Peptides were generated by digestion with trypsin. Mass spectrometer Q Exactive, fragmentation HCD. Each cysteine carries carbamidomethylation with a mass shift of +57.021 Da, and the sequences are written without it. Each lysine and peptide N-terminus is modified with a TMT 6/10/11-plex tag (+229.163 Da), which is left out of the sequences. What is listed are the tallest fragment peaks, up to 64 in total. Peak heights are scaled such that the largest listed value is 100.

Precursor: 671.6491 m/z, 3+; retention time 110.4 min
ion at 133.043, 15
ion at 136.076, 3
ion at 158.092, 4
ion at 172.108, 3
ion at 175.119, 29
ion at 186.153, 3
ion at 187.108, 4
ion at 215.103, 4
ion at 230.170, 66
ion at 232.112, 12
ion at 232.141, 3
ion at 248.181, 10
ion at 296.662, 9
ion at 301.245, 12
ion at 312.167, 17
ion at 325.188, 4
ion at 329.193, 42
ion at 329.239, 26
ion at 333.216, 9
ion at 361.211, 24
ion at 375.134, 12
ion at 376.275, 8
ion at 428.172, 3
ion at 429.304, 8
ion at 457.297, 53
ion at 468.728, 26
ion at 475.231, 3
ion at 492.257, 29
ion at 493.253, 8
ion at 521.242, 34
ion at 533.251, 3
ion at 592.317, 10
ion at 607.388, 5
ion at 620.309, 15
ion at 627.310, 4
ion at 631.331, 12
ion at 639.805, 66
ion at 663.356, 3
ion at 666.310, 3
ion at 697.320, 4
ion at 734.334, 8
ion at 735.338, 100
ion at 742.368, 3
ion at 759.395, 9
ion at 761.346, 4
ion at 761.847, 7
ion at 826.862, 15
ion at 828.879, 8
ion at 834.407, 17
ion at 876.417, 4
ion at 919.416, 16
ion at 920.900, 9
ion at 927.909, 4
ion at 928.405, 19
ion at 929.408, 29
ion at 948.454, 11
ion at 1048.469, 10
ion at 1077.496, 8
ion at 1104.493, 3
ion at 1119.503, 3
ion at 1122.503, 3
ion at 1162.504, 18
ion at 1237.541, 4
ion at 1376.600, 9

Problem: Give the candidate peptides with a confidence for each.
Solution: MCVDVNECQRYPGR
Confidence: firm, 99%

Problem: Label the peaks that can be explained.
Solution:
y1 175.119
y2 232.141
y3 329.193
y4 492.257
y7^2+ 468.728
y8^2+ 533.251
y10^2+ 639.805
y11^2+ 697.320
y13^2+ 826.862
b1 361.211
b2 521.242
b3 620.309
b4 735.338
b5 834.407
b6 948.454
b7 1077.496
b10^2+ 761.346
y1-NH3 158.092
y3-NH3 312.167
y4-NH3 475.231
y5-NH3 631.331
y6-NH3 759.395
y7-NH3 919.416
y8-NH3 1048.469
y9-NH3 1162.504
y11-NH3 1376.600
a1 333.216
a3 592.317
int(VD-CO) 187.108
int(VD) 215.103
int(CVD) 375.134
imm C(cam) 133.043
imm Y 136.076
tag ion 230.170
b10^2+ M+1 761.847

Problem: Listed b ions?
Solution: b1, b2, b3, b4, b5, b6, b7 and b10.

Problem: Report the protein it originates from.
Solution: Fibulin-1 (FBLN1, P23142), residues 396 to 409.

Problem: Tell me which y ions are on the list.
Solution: y1, y2, y3, y4, y7, y8, y10, y11 and y13.

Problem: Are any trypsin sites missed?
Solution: 1 found, after R10.